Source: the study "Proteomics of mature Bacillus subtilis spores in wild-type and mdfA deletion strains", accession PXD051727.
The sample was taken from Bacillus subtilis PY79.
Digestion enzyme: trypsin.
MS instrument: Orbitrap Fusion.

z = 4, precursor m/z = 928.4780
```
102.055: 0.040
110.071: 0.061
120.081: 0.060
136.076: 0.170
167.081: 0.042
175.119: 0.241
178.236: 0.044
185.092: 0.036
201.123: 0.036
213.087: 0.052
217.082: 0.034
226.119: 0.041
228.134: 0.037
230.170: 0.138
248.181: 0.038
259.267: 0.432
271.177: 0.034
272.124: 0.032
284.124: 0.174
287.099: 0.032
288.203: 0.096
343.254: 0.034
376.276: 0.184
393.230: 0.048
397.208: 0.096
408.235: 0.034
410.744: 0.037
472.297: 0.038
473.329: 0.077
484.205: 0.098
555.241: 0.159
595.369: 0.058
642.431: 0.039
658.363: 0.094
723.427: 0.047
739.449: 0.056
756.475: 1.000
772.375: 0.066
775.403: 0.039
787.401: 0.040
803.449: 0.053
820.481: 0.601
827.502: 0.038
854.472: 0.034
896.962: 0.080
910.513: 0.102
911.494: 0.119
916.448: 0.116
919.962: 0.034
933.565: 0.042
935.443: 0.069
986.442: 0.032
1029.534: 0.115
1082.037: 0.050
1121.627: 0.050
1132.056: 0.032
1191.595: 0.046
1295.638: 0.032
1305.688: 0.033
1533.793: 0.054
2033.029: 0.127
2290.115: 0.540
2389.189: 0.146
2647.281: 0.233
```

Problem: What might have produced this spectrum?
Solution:
- [TMT6plex]-IEADEELYLIDVREDEEVAEGMIPQAVHIR [high]

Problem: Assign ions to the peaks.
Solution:
mz,ion
102.055,Imm-E
110.071,Imm-H
136.076,Imm-Y
175.119,y1
230.170,intact tag
271.177,y2-NH3
288.203,y2
343.254,b1
408.235,y3-NH3
410.744,y7^2
472.297,b2
595.369,y5
658.363,b4
723.427,y6
787.401,b5
803.449,y7-NH3
820.481,y7
916.448,b6
933.565,y8
1029.534,b7
1121.627,y10
1295.638,b20^2
1305.688,b9
1533.793,b11
2033.029,b15
2389.189,y21-NH3
2647.281,b21

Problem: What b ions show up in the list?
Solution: b1, b2, b4, b5, b6, b7, b9, b11, b15, b20 and b21.

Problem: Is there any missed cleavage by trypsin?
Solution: 1: after R13.

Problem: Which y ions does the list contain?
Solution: y1, y2, y5, y6, y7, y8 and y10.